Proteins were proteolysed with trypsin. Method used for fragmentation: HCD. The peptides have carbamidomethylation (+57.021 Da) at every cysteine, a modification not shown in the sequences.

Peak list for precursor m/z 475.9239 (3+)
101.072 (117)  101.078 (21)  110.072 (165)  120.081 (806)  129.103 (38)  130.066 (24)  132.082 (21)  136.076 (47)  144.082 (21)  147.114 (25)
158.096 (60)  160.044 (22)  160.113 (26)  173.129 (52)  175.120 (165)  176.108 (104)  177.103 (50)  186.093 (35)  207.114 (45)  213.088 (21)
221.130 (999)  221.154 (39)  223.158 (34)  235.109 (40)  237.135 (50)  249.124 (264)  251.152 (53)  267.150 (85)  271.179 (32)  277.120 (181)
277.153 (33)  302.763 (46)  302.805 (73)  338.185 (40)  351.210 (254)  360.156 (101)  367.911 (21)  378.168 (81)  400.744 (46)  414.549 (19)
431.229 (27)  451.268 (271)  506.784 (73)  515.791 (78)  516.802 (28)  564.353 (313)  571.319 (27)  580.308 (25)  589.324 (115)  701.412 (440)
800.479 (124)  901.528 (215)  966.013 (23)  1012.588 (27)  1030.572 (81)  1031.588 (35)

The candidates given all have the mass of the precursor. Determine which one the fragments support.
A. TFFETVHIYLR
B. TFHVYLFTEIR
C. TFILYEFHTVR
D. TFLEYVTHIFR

Which one? A, TFFETVHIYLR. Matched b and y ions per candidate: 12 for A, 3 for B, 3 for C and 3 for D.

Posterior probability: 99%
Labelled peaks: imm H 110.072, imm F 120.081, imm Y 136.076, y1 175.120, a2 221.130, int. HI-CO 223.158, int. VH 237.135, b2 249.124, int. HI 251.152, y2-NH3 271.179, int. FE 277.120, int. IY 277.153, int. TVH 338.185, y5(2+) 351.210, int. FET-H2O 360.156, int. FET 378.168, y6(2+) 400.744, y3 451.268, y8-H2O(2+) 506.784, y8(2+) 515.791, y4 564.353, y9(2+) 589.324, y5 701.412, y6 800.479, y7 901.528, y8 1030.572